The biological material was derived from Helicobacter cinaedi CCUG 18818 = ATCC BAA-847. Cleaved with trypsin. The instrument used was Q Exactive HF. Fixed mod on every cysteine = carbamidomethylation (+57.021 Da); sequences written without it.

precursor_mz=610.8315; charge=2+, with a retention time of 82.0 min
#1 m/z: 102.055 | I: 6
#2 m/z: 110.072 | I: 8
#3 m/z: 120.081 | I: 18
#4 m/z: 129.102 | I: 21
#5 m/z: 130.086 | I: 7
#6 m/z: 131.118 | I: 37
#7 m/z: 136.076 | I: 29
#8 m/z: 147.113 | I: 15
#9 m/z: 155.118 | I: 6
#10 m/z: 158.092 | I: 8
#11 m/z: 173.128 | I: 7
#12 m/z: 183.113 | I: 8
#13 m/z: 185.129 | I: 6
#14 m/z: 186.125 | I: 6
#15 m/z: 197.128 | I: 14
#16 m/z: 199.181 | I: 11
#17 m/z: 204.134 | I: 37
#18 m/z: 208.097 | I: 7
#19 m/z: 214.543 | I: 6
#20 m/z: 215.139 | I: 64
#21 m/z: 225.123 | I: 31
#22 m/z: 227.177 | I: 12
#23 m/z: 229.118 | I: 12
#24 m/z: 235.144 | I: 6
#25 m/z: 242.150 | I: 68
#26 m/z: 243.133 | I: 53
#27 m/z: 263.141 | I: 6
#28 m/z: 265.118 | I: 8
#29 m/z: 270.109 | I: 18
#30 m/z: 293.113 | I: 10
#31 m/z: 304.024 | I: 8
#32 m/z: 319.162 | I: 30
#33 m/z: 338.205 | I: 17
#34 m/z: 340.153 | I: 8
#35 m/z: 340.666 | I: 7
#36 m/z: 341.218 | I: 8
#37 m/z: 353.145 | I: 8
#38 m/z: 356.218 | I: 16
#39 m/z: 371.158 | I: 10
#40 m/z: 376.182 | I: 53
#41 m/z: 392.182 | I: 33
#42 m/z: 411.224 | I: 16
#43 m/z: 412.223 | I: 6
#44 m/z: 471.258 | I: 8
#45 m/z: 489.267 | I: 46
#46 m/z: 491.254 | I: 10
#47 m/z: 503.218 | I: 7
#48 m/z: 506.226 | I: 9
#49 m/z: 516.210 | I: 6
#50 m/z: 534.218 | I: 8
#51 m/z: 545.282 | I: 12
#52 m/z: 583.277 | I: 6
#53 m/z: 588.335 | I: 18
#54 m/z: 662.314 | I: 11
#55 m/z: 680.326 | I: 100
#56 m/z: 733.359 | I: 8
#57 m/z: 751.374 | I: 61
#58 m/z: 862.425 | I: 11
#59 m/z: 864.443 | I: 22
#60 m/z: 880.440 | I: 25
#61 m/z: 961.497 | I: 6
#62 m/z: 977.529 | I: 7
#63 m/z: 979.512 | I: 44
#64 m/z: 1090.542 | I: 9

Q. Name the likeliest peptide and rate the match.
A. IQVEYVLGN(+0.98)GK
Posterior probability: 0.99

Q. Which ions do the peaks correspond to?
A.
102.055: E immonium
129.102: y(1)-H2O
130.086: y(1)-NH3
136.076: Y immonium
147.113: y(1)
186.125: y(2)-H2O
204.134: y(2)
225.123: b(2)-NH3
242.150: b(2)
319.162: y(3)
341.218: b(3)
376.182: y(4)
392.182: int. VEY
489.267: y(5)
491.254: int. VEYV
545.282: y(10)-H2O^2
588.335: y(6)
862.425: y(8)-H2O
880.440: y(8)
961.497: y(9)-H2O
979.512: y(9)
1090.542: y(10)-NH3

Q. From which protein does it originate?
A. Efflux transporter, RND family, MFP subunit (ttgA, A0AAI8QGT8), residues 230 to 240.